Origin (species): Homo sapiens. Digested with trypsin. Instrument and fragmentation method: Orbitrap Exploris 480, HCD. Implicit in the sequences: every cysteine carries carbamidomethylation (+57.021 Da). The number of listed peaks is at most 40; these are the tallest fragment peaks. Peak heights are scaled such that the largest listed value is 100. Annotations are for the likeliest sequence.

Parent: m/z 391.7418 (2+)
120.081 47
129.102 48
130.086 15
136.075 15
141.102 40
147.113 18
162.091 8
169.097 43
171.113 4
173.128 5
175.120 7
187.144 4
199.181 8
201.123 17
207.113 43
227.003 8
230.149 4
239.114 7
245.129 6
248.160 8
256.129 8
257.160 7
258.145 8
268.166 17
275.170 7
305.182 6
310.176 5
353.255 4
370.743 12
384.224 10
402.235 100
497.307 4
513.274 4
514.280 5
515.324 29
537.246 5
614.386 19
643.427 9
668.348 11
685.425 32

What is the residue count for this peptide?
It has 8 residues.

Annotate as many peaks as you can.
147.113 (y1+), 248.160 (y2+), 305.182 (y3+), 402.235 (y4+), 515.324 (y5+), 614.386 (y6+), 685.425 (y7+), 169.097 (b2+), 268.166 (b3+), 129.102 (y1-H2O+), 130.086 (y1-NH3+), 230.149 (y2-H2O+), 384.224 (y4-H2O+), 497.307 (y5-H2O+), 141.102 (a2+), 171.113 (int(AV)), 256.129 (int(PGT))

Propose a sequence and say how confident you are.
  PAVLPGTK (confidence 99%)

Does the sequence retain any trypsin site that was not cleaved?
Count: 0.